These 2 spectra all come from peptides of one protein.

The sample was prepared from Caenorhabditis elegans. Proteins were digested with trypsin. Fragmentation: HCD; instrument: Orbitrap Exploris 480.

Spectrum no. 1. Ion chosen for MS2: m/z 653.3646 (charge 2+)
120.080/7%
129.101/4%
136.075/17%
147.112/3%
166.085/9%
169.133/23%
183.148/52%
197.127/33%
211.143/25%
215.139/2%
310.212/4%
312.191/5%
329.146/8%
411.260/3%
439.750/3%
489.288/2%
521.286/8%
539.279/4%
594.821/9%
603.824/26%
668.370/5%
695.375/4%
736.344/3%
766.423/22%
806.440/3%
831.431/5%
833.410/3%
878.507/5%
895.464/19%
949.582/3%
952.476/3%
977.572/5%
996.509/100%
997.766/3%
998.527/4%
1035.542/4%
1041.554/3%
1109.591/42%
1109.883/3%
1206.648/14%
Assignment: VPITEARPIYF (confident)
Peak identities: 120.080 imm(F); 136.075 imm(Y); 166.085 y1; 169.133 a2; 183.148 internal-PI-CO; 197.127 b2; 211.143 internal-PI; 215.139 internal-IT; 310.212 b3; 312.191 internal-PIT; 329.146 y2; 411.260 b4; 489.288 b9^2; 539.279 y4; 594.821 y10-H2O^2; 603.824 y10^2; 668.370 internal-PITEAR; 695.375 y5; 766.423 y6; 895.464 y7; 949.582 a9; 977.572 b9; 996.509 y8; 1109.591 y9; 1206.648 y10

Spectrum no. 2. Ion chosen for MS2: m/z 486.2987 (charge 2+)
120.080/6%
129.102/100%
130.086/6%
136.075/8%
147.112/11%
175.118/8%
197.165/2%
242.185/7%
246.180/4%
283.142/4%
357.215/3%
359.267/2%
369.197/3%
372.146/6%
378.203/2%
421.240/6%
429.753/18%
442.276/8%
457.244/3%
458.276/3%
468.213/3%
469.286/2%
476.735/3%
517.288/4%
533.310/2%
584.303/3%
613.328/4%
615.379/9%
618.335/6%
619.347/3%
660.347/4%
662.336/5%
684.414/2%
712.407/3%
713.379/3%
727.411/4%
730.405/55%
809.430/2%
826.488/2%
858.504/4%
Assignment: LKN(deam)GAQIVK (confident)
Peak identities: 129.102 y1-H2O; 130.086 y1-NH3; 147.112 y1; 242.185 b2; 246.180 y2; 357.215 b3; 359.267 y3; 421.240 y8-NH3^2; 429.753 y8^2; 613.328 b6; 615.379 y6; 713.379 y7-NH3; 730.405 y7; 858.504 y8

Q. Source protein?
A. Fatty acid synthase (fasn-1, P91871).